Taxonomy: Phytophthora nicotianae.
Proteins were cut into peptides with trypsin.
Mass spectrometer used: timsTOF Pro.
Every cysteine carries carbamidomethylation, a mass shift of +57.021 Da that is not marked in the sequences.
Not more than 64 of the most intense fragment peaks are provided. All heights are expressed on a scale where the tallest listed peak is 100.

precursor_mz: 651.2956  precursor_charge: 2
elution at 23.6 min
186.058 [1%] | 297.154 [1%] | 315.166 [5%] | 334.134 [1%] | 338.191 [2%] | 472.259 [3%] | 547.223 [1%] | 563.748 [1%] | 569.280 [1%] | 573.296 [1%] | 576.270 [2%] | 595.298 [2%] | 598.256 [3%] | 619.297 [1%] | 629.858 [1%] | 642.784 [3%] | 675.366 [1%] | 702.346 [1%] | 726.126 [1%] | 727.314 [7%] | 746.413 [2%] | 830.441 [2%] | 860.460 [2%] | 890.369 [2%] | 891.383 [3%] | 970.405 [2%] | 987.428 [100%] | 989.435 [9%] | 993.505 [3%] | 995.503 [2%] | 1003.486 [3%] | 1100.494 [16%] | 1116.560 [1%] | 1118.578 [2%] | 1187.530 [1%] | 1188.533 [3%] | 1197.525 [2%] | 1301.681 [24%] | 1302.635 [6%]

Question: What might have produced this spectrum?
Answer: NSLPYEMEYR
Reliability: 99%

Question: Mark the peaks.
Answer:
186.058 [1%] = none | 297.154 [1%] = b3-18 | 315.166 [5%] = b3 | 334.134 [1%] = none | 338.191 [2%] = none | 472.259 [3%] = none | 547.223 [1%] = none | 563.748 [1%] = none | 569.280 [1%] = none | 573.296 [1%] = none | 576.270 [2%] = none | 595.298 [2%] = none | 598.256 [3%] = y4 | 619.297 [1%] = none | 629.858 [1%] = none | 642.784 [3%] = p-17^2 | 675.366 [1%] = none | 702.346 [1%] = none | 726.126 [1%] = none | 727.314 [7%] = y5 | 746.413 [2%] = none | 830.441 [2%] = none | 860.460 [2%] = none | 890.369 [2%] = y6 | 891.383 [3%] = none | 970.405 [2%] = y7-17 | 987.428 [100%] = y7 | 989.435 [9%] = none | 993.505 [3%] = none | 995.503 [2%] = none | 1003.486 [3%] = none | 1100.494 [16%] = y8 | 1116.560 [1%] = none | 1118.578 [2%] = none | 1187.530 [1%] = y9 | 1188.533 [3%] = none | 1197.525 [2%] = none | 1301.681 [24%] = none | 1302.635 [6%] = none